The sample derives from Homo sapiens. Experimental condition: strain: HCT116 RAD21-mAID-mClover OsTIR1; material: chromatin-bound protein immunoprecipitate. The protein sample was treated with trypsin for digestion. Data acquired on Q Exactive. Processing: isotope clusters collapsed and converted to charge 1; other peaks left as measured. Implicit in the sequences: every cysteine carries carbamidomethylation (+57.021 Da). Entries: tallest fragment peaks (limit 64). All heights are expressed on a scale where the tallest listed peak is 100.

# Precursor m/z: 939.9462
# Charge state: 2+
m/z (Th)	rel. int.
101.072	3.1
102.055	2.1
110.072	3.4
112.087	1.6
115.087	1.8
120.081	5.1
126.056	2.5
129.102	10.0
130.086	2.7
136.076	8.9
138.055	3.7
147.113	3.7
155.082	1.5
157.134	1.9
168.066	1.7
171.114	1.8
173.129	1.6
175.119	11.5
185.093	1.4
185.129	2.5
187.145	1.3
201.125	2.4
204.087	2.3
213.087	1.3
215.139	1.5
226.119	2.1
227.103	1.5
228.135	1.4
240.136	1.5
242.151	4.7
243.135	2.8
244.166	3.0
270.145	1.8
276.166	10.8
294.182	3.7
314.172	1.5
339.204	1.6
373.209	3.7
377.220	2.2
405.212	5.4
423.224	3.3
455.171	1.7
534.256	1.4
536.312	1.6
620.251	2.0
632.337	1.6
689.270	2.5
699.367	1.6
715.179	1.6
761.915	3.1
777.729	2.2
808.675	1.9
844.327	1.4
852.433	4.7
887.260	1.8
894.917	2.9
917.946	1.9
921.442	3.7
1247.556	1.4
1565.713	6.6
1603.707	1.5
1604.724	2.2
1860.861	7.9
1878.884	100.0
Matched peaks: y1 (175.119); y2 (276.166); y3 (405.212); y5 (632.337); y12 (1565.713); b2 (185.129); b3 (314.172); b10 (1247.556); b13 (1603.707); a2 (157.134); p (1878.884); imm Q (101.072); imm E (102.055); imm R-NH3 (112.087); imm Y (136.076); b13 13C (1604.724)
Ranking: {"ALEYTIYNQELNETR plus a sodium ion in place of a proton (+21.982 Da), site not determined": "40%", "another sequence or form": "60%"}